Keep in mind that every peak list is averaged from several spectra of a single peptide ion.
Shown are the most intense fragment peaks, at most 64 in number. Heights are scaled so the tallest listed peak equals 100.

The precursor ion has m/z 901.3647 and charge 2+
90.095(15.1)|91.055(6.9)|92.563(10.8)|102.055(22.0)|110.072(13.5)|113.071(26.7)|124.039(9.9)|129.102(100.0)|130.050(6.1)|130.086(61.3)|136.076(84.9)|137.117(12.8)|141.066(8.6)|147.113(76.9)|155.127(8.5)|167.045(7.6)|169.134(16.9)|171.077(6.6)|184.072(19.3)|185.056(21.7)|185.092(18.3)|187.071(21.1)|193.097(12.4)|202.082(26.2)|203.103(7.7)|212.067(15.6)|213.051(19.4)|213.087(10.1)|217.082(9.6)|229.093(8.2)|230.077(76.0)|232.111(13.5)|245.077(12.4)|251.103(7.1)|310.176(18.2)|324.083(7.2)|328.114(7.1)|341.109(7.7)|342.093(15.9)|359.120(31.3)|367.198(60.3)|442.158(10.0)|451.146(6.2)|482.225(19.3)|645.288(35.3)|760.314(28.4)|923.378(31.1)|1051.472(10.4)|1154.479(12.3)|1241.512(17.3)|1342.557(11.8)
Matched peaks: 129.102: y1-18, 136.076: imm(Y), 147.113: y1, 230.077: b2, 130.086: y1-17, 367.198: y3, 645.288: y5, 359.120: b3, 923.378: y7, 760.314: y6, 202.082: a2, 102.055: imm(E), 213.051: b2-17, 482.225: y4, 185.092: int TT-18, 310.176: y2, 1241.512: y10, 342.093: b3-17, 212.067: b2-18, 232.111: int CK, 245.077: int N[Deamidated]E, 1154.479: y9, 1342.557: y11, 1051.472: y8, 442.158: b4-18, 217.082: int N[Deamidated]E-28, 203.103: int TT, 341.109: b3-18, 451.146: int DYDG
Candidate: NN[Deamidated]ETTSCKYDYDGYK
Confidence in the match: 0.55
Close rivals: N[Deamidated]NETTSCKYDYDGYK (confidence 0.40)
Source protein: Metal-binding protein ZinT (zinT, P76344); Residues: 120-134

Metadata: The sample comes from Escherichia coli. Precursors were fragmented using HCD.